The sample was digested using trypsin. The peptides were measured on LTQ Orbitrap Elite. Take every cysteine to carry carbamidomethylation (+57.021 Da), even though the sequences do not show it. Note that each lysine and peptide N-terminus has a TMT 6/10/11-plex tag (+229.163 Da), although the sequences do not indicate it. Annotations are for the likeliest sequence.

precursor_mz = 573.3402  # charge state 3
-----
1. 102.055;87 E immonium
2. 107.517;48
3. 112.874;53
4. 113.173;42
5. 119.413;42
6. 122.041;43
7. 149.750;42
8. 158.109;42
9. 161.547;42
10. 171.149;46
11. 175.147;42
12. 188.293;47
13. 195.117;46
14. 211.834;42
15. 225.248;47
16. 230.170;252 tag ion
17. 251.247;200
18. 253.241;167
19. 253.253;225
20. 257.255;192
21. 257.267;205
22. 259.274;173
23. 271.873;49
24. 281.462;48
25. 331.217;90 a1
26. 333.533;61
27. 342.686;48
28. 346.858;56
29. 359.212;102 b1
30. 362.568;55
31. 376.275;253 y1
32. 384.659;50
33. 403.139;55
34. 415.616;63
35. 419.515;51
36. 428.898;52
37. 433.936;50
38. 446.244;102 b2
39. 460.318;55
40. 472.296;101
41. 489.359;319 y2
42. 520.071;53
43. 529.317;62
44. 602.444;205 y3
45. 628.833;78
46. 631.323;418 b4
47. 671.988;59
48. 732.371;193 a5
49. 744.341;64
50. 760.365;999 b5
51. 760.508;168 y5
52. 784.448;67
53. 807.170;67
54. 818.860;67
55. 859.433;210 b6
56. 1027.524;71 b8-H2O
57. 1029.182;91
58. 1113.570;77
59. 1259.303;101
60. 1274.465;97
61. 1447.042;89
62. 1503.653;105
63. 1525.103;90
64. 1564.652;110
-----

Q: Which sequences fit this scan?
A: ESANEVVSAILK
Certainty: confident, 99%
Not ruled out: -

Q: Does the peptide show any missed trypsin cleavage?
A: Missed sites: 0.

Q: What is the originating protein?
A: Receptor ligand binding region domain-containing protein (MGAL_10B090622, A0A8B6HC44), residues 1699 to 1710.

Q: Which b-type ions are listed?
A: b1, b2, b4, b5 and b6.